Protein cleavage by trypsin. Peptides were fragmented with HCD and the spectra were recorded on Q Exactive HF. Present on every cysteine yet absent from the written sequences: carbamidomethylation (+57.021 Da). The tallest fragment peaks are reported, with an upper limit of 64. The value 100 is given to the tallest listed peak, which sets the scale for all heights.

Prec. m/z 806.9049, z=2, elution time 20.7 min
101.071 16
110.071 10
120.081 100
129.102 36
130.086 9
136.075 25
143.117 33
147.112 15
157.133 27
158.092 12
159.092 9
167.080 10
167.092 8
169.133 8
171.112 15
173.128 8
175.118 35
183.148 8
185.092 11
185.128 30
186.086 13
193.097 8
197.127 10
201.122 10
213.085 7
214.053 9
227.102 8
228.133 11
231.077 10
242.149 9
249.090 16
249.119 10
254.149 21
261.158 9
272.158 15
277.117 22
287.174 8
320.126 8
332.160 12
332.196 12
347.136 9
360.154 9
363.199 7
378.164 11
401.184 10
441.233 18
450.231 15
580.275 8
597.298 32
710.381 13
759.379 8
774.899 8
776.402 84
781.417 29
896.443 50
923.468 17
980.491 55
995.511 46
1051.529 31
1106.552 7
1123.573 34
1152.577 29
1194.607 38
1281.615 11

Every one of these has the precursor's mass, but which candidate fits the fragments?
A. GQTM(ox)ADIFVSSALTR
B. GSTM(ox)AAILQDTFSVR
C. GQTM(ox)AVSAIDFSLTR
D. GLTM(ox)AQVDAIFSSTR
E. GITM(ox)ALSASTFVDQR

Answer: D

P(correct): 99%
Peak annotations: Q immonium at 101.071 | F immonium at 120.081 | a2 at 143.117 | internal AI-CO at 157.133 | y1-NH3 at 158.092 | b2 at 171.112 | y1 at 175.118 | internal AI at 185.128 | internal QV at 228.133 | internal TM(ox)-H2O at 231.077 | internal TM(ox) at 249.090 | b3-H2O at 254.149 | internal IF at 261.158 | b3 at 272.158 | internal TM(ox)A at 320.126 | internal AIF at 332.196 | internal M(ox)AQ at 347.136 | y3 at 363.199 | b4-H2O at 401.184 | y4 at 450.231 | y5-NH3 at 580.275 | y5 at 597.298 | y6 at 710.381 | precursor-CH4SO++ at 774.899 | y7 at 781.417 | y8 at 896.443 | y9 at 995.511 | y10-NH3 at 1106.552 | y10 at 1123.573 | y11 at 1194.607